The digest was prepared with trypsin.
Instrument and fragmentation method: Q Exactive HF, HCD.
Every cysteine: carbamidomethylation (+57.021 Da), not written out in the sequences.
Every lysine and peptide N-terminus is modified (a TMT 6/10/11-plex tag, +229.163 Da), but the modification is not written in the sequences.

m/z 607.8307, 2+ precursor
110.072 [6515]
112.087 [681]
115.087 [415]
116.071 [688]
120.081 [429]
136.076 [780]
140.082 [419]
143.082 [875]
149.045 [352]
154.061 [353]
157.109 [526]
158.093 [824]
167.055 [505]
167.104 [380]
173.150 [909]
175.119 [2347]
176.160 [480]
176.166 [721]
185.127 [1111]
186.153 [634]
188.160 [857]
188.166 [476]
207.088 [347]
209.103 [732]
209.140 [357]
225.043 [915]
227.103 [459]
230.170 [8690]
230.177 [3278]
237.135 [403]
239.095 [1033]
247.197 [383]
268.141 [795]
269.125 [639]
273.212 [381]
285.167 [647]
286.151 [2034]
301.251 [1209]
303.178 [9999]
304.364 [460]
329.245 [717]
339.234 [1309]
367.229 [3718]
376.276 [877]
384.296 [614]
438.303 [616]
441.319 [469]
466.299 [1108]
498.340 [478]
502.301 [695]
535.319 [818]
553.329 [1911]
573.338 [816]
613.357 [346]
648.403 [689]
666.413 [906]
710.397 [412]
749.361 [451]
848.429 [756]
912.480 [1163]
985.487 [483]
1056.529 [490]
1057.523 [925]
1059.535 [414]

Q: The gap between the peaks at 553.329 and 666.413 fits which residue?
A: The residue matching the gap of 113.084 is leucine or isoleucine (L/I), residue mass 113.084.

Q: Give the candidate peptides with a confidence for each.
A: HVSLMDQR
Conf.: 0.99

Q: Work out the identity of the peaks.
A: y2 303.178, intact tag 230.170, immonium H 110.072, b1 367.229, y1 175.119, y2-NH3 286.151, b3 553.329, a1 339.234, b6 912.480, b2 466.299, b4 666.413, y1-NH3 158.093, b3-H2O 535.319, y7 848.429, b4-H2O 648.403, immonium R-NH3 112.087, y2-H2O 285.167, a2 438.303, y1-H2O 157.109, y6 749.361

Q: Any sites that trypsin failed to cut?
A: Missed cleavages: none.

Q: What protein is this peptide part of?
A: 1-phosphatidylinositol 4,5-bisphosphate phosphodiesterase beta-3 (PLCB3, Q01970), residues 865 to 872.

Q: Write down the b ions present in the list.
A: b1, b2, b3, b4 and b6.

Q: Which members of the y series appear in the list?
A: y1, y2, y6 and y7.